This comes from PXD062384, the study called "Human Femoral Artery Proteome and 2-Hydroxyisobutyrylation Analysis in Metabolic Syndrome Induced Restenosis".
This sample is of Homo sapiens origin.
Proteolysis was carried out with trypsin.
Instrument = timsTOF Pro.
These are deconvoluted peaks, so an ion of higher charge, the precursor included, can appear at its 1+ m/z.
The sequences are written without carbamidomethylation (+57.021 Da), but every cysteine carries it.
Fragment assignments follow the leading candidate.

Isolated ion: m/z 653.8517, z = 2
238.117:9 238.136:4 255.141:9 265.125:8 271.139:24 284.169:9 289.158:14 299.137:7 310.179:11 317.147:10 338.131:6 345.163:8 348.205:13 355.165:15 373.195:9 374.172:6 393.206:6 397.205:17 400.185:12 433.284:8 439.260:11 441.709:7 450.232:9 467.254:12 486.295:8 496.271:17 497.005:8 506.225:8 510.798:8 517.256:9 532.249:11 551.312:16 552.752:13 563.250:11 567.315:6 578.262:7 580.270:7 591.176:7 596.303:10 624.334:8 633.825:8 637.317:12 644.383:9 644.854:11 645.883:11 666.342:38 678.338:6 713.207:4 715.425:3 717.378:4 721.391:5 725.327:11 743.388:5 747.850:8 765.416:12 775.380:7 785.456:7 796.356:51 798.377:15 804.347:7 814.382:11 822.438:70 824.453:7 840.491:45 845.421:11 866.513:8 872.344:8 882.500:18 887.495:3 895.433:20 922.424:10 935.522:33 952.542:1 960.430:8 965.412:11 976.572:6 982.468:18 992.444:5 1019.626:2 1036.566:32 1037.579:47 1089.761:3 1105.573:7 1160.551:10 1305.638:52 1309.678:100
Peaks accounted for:
| m/z | ion |
|---|---|
| 551.312 | y4 |
| 666.342 | y5 +D |
| 765.416 | y6 +V |
| 822.438 | y7 +G |
| 935.522 | y8 +L |
| 1036.566 | y9 +T |
| 271.139 | b3 +NGV |
| 355.165 | b4-NH3 |
| 467.254 | b5-H2O |
| 624.334 | b7-NH3 |
| 644.854 | parent-H2O 2+ |
| 400.185 | int GVDQ |
| 506.225 | int VDQY |
Assignment: NGVTLGVDQYLK - 0.99
PTMs: none | Chemical formula: C58H95N15O19 | Share of listed intensity explained: 25% | Cleavages seen: 6 of 11 | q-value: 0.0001 | Protein's organism: Homo sapiens